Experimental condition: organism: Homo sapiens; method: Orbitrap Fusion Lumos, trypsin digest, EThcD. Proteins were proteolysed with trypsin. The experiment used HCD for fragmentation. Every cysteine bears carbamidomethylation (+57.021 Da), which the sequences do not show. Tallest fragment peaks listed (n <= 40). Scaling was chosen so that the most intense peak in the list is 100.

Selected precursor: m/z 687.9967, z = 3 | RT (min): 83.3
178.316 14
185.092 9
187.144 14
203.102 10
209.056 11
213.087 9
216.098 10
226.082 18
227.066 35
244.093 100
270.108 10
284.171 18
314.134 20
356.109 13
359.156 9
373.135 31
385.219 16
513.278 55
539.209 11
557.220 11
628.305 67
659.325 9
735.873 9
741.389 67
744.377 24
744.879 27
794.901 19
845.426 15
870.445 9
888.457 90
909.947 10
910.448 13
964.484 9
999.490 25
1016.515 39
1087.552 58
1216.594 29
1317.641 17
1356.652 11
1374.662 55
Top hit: DQETTLGTEAQFLDGATHK (near certain)
Molecular formula: C87H136N24O34
Precursor error: +1.5 ppm
Intensity explained: 89%
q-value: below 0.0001
Neutral mass: 2060.968 Da
Residues whose order the peaks leave open: D1-Q2, G15-A16, H18-K19
Annotated peaks: y_2 (284.171) | y_3 (385.219) | y_5 (513.278) | y_6 (628.305) | y_7 (741.389) | y_8 (888.457) | y_9 (1016.515) | y_10 (1087.552) | y_11 (1216.594) | y_12 (1317.641) | y_12^2+ (659.325) | y_13 (1374.662) | y_14^2+ (744.377) | y_15^2+ (794.901) | y_16^2+ (845.426) | y_17^2+ (909.947) | b_2 (244.093) | b_3 (373.135) | y_8-H2O (870.445) | y_9-NH3 (999.490) | y_13-H2O (1356.652) | b_2-H2O (226.082) | b_2-NH3 (227.066) | b_3-NH3 (356.109) | b_5-H2O (557.220) | a_2 (216.098) | TT-H2O internal (185.092) | TT internal (203.102) | QET internal (359.156) | y_14^2+ isotope (744.879) | y_17^2+ isotope (910.448)